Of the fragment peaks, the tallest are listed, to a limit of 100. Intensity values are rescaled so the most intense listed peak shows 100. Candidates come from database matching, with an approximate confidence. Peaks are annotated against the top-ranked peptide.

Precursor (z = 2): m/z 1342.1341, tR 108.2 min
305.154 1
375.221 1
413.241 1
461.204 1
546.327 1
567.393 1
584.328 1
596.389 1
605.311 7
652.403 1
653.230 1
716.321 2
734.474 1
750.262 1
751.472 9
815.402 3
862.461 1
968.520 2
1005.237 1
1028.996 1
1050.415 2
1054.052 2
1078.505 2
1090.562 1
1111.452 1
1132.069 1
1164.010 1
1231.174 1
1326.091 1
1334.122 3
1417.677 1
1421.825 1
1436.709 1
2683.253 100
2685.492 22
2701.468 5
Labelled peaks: 375.221: y3, 413.241: b4, 605.311: y5, 716.321: b7, 815.402: b8, 862.461: y8, 1078.505: y21++, 1090.562: y10, 1417.677: y14-NH3, 2683.253: parent
Peptide matches:
* GILEDMGVTDAFGDTADLSGLTEEVK 90%
Theoretical neutral mass: 2682.2582 Da
Mass error: -1.7 ppm
Backbone bonds with an ion: 8 of 25
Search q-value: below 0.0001

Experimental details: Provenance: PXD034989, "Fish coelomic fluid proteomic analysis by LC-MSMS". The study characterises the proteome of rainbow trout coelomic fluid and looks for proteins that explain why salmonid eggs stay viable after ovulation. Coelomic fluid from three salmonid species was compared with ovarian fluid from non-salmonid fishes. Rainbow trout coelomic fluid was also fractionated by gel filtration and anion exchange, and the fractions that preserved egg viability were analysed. Digestion was done with trypsin. The instrument was timsTOF Pro.